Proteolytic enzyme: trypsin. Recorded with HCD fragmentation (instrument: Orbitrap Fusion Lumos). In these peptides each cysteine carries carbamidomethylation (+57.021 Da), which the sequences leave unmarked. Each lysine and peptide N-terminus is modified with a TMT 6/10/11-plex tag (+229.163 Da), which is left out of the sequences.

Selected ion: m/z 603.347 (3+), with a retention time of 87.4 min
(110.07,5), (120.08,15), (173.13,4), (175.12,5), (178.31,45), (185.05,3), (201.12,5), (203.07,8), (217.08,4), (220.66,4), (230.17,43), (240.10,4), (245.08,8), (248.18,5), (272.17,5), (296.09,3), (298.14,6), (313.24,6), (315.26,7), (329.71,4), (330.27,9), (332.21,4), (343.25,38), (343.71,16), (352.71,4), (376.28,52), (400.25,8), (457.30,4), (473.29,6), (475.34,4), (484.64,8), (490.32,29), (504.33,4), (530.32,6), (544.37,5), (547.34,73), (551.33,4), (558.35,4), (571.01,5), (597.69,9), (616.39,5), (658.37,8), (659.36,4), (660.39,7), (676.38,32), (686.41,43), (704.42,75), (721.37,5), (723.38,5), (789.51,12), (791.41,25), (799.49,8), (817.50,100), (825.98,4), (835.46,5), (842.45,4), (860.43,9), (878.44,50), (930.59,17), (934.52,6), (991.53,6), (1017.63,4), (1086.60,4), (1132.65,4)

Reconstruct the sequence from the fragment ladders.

In neutral form, the 3+ precursor at m/z 603.347 has a mass of 1807.019 Da.

y ladder, starting at 19.018 for water plus a proton, read from the C-terminus:
y1 376.28: +357.26 = K(+229.16)
y2 490.32: +114.04 = N
y3 547.34: +57.02 = G
y4 676.38: +129.04 = E
y5 791.41: +115.03 = D
y6 878.44: +87.03 = S
y7 991.53: +113.09 = L/I
End of the y ladder to MH+: 816.50 = an open gap

b ions read from the N-terminal end; the starting point is a proton (1.007):
b1 343.25: +342.24 = L/I with the terminal +229.16
b? 704.42: +361.17 = an open gap
b? 817.50: +113.08 = L/I
b? 930.59: +113.09 = L/I
b? 1017.63: +87.04 = S
b? 1132.65: +115.02 = D

These steps get as far as L<361.17>LLSDEGNK, leaving the gaps open. L stands for leucine or isoleucine, which have the same mass.

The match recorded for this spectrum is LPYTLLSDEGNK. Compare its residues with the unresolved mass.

PYT accounts for the 361.17 gap (calc. 361.164).
The whole peptide comes to 1807.013 Da, against 1807.019 measured.

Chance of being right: 0.99
Peaks accounted for:
y1: 376.28
y2: 490.32
y3: 547.34
y4: 676.38
y5: 791.41
y6: 878.44
y7: 991.53
b1: 343.25
b4: 704.42
b5: 817.50
b6: 930.59
b7: 1017.63
b8: 1132.65
y2-NH3: 473.29
y3-NH3: 530.32
y4-H2O: 658.37
y4-NH3: 659.36
y6-H2O: 860.43
y8-H2O: 1086.60
b4-H2O: 686.41
b5-H2O: 799.49
a1: 315.26
a5: 789.51
LS-CO internal: 173.13
SD-H2O internal: 185.05
LS internal: 201.12
SD internal: 203.07
DE-CO internal: 217.08
DE internal: 245.08
cleaved tag: 230.17